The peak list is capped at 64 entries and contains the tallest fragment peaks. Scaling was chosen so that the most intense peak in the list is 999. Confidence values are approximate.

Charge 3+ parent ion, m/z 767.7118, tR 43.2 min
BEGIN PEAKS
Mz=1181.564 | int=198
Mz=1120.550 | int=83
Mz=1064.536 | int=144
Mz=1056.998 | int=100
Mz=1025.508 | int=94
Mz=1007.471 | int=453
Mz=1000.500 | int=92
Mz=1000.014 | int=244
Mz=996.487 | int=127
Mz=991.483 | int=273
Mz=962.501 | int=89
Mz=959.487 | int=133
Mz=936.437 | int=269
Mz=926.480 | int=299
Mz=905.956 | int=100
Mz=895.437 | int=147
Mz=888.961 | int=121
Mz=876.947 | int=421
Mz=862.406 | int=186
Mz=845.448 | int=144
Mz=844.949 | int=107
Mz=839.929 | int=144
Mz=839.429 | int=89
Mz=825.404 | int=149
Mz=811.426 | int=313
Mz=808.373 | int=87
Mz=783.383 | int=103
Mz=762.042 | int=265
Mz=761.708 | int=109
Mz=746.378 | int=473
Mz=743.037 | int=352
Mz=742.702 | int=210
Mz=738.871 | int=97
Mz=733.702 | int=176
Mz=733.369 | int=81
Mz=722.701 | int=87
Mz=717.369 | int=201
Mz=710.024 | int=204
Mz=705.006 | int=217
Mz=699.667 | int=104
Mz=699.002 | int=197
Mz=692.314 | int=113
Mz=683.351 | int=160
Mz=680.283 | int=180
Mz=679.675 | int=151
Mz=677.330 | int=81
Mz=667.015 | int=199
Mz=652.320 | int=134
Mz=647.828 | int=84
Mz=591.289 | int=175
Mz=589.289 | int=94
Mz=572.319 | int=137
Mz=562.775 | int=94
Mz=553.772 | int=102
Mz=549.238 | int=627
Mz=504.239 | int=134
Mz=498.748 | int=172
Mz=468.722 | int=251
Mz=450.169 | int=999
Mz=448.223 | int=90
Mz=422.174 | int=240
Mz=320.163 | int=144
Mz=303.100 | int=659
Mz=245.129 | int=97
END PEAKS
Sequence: [Acetyl]-MEFVMKQALGGATKDM[Oxidation]GKMLG (0.75); [Acetyl]-MEFVMKQALGGATKDMGKM[Oxidation]LG (0.20)
The fragments leave the site open.
Protein: Complexin-1 (Cplx1, P63040)
Species: Mus musculus
Observed mass: 2300.114 Da
Peak identities, taking the likeliest candidate: y3 +MLG = 320.16, y6 +M[Oxidation]GK = 652.32, y8 +KD = 895.44, y8(2+) = 448.22, y9 +T = 996.49, y9(2+) = 498.75, y11(2+) +GA = 562.78, y12 +G = 1181.56, y12(2+) = 591.29, y13(2+) +L = 647.83, y14(2+) +A = 683.35, y16(2+) +KQ = 811.43, y17(2+) +M = 876.95, y18(2+) +V = 926.48, y19(2+) +F = 1000.01, y19(3+) = 667.02, y20(2+) +E = 1064.54, y20(3+) = 710.02, b2 +[Acetyl]-ME = 303.10, b3 +F = 450.17, b4 +V = 549.24, b5 +M = 680.28, b6 +K = 808.37, b7 +Q = 936.44, b7(2+) = 468.72, b8 +A = 1007.47, b8(2+) = 504.24, b9 +L = 1120.55, b10(2+) +G = 589.29, b15(2+) = 825.40, b18(2+) +M[Oxidation]GK = 991.48, b19(2+) +M = 1057.00, y11-18(2+) = 553.77, y15-17(2+) = 738.87, y17-64(2+) = 844.95, a3 = 422.17, prec-64(3+) = 746.38, prec-18(3+) = 761.71, prec-17(3+) = 762.04, y17-64(2+)+i = 845.45

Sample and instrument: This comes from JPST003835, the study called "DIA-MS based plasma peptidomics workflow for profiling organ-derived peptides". Source organism: Mus musculus. Recorded for this sample: material: cerebellum; extract: endogenous peptide extract. No enzymatic digestion preceded the measurement of these peptides. The experiment used timsTOF HT as its mass spectrometer.